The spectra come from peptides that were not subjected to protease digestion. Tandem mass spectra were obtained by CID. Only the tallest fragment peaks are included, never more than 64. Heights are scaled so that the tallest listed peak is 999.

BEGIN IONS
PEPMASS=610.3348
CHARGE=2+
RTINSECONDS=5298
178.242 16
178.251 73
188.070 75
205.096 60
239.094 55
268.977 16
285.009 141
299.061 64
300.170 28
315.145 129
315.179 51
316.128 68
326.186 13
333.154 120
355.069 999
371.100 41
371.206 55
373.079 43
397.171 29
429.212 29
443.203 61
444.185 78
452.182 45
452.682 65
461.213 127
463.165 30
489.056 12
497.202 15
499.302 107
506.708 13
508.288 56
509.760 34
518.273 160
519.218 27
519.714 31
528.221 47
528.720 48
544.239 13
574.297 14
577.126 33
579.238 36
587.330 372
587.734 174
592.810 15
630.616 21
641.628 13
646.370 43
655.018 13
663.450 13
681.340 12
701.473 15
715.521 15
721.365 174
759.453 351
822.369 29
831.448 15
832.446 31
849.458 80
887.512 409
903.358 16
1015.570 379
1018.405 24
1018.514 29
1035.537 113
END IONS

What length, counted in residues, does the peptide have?
Residues: 9.

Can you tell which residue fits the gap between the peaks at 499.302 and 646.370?
The match is phenylalanine (F): gap 147.068, residue mass 147.068.

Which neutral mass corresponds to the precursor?
Computed: 1218.655 Da. Method: (m/z − 1.00728) × 2.

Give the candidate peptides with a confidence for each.
ALWKFIQQW
ID confidence: high

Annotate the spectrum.
887.512 → b7
1015.570 → b8
759.453 → b6
721.365 → y5
518.273 → y7^2
315.145 → y2-18
461.213 → y3
333.154 → y2
1035.537 → y7
499.302 → b4
849.458 → y6
444.185 → y3-17
316.128 → y2-17
443.203 → y3-18
205.096 → y1
508.288 → b8^2
371.206 → b3
315.179 → int(WK)
646.370 → b5
509.760 → y7-17^2
1018.514 → y7-17
300.170 → int(LW)
574.297 → y4

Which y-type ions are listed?
y1, y2, y3, y4, y5, y6 and y7.

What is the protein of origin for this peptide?
Peflin (PEF1, Q9UBV8), residues 178 to 186.

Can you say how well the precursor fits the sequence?
Calculated m/z: 610.3348; error: +0.1 ppm.

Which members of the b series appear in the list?
b3, b4, b5, b6, b7 and b8.